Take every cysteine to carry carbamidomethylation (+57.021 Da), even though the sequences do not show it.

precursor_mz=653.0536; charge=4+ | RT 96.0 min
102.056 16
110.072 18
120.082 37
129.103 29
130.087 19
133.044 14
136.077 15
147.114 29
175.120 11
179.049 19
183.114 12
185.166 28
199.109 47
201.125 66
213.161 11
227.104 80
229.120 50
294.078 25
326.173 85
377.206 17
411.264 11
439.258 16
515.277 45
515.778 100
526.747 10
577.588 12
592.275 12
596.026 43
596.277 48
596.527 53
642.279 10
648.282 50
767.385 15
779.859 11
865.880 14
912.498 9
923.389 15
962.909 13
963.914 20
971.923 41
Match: VEPEVIPDGDHDLEHCQYVTEK
Confidence in the match: strong
Modified residues: only the fixed ones; Calculated mass: 2608.1751 Da; Bond coverage: 8 of 21; Protein: Fructose-bisphosphate aldolase B (ALDOB, P05062); Protein's organism: Homo sapiens; Order not fixed by the main ion series: V1-E2, E4-I6, G9-D10, H11-V19, T20-E21
Labelled peaks: 326.17 is b3, 201.13 is a2, 596.53 is y20^4+ 13C2, 229.12 is b2, 648.28 is y16^3+, 596.28 is y20^4+ 13C, 596.03 is y20^4+, 971.92 is y16^2+, 147.11 is y1, 129.10 is y1-H2O, 130.09 is y1-NH3, 110.07 is immonium H, 377.21 is y3, 102.06 is immonium E, 439.26 is internal-PEVI, 923.39 is y15^2+, 136.08 is immonium Y, 865.88 is y14^2+, 133.04 is immonium C(cam), 962.91 is y16-H2O^2+, 577.59 is y14^3+, 779.86 is y12^2+

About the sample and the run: Sample origin: Homo sapiens. The sample: method: Q Exactive, LC-MS/MS. The technique used to fragment the peptides was HCD.